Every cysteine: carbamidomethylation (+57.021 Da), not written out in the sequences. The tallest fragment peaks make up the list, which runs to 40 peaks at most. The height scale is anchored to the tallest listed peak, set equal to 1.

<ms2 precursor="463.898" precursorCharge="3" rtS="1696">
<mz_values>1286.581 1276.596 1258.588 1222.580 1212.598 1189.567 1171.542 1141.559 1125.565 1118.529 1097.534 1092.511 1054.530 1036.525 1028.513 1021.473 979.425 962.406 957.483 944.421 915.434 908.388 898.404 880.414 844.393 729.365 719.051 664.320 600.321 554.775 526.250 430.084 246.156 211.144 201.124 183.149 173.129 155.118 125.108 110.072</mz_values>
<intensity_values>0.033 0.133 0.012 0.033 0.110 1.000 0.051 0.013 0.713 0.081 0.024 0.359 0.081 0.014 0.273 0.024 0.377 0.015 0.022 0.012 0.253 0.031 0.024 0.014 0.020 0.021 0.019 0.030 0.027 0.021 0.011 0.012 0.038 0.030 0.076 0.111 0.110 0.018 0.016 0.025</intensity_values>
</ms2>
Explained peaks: y(2) = 246.156, y(5) = 664.320, y(8) = 979.425, y(9) = 1092.511, y(10) = 1189.567, y(11) = 1276.596, b(2) = 201.124, y(5)-CH4SO = 600.321, y(6)-CH4SO = 729.365, y(8)-CH4SO = 915.434, y(8)-NH3 = 962.406, y(9)-CH4SO = 1028.513, y(10)-CH4SO = 1125.565, y(11)-CH4SO = 1212.598, y(11)-H2O = 1258.588, a(2) = 173.129, internal-PL-CO = 183.149, internal-PL = 211.144, internal-PLGEE = 526.250
Assignment: LSPLGEEM[+15.9949]RDRA, very strong
Modifications: oxidation on M8
Intensity explained: 86%
Protein: Apolipoprotein A-I (APOA1, P02647)
Residues: 165-176
Taxon: Homo sapiens

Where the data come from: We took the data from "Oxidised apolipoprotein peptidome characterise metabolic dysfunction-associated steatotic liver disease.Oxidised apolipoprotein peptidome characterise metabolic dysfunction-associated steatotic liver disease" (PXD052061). The sample is from Homo sapiens. The sample: material: serum. The peptides were not produced by a protease digestion step. The instrument used was Q Exactive.